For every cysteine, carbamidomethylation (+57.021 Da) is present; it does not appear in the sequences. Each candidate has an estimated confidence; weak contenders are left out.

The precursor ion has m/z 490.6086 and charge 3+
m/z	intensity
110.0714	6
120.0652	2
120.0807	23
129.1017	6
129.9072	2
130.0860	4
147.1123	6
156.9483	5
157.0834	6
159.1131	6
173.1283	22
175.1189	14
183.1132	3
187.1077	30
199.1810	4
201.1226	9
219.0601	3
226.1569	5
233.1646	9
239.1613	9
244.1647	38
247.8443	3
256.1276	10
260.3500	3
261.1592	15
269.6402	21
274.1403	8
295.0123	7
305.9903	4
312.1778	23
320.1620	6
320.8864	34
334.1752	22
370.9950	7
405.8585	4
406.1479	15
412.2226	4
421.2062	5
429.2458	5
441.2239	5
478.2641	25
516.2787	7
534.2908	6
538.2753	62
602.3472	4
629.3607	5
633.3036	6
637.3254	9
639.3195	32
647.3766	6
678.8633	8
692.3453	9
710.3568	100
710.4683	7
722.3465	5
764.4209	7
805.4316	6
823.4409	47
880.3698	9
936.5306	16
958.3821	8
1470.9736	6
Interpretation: LSSVFLIATPEHR (near certain, 99%)
Molecular formula: C67H108N18O19; Monoisotopic mass: 1468.8038 Da; Mass error: +0.1 ppm; Share of listed intensity explained: 68%; Cleavages seen: 10 of 12; Protein match: Organic cation/carnitine transporter 2 (SLC22A5, O76082); Protein positions: 37-49; Precursor neutral mass: 1468.804 Da; Residues whose order the peaks leave open: S3-F5
Labelled peaks:
110.0714	6	imm H
120.0652	2	?
120.0807	23	imm F
129.1017	6	?
129.9072	2	?
130.0860	4	?
147.1123	6	?
156.9483	5	?
157.0834	6	?
159.1131	6	int SV-CO
173.1283	22	a_2+
175.1189	14	y_1+
183.1132	3	b_2-H2O+
187.1077	30	int SV
199.1810	4	?
201.1226	9	b_2+
219.0601	3	?
226.1569	5	?
233.1646	9	int FL-CO
239.1613	9	?
244.1647	38	?
247.8443	3	?
256.1276	10	int SSV-H2O
260.3500	3	?
261.1592	15	int FL
269.6402	21	y_4++
274.1403	8	int SSV
295.0123	7	?
305.9903	4	?
312.1778	23	y_2+
320.1620	6	y_5++
320.8864	34	?
334.1752	22	int SVF
370.9950	7	?
405.8585	4	?
406.1479	15	?
412.2226	4	y_7++
421.2062	5	int SSVF
429.2458	5	?
441.2239	5	y_3+
478.2641	25	?
516.2787	7	b_5-H2O+
534.2908	6	b_5+
538.2753	62	y_4+
602.3472	4	?
629.3607	5	b_6-H2O+
633.3036	6	?
637.3254	9	?
639.3195	32	y_5+
647.3766	6	b_6+
678.8633	8	y_12++
692.3453	9	y_6-H2O+
710.3568	100	y_6+
710.4683	7	?
722.3465	5	?
764.4209	7	?
805.4316	6	y_7-H2O+
823.4409	47	y_7+
880.3698	9	?
936.5306	16	y_8+
958.3821	8	?
1470.9736	6	?

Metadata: The sample was obtained from Homo sapiens. Fragmentation method: HCD.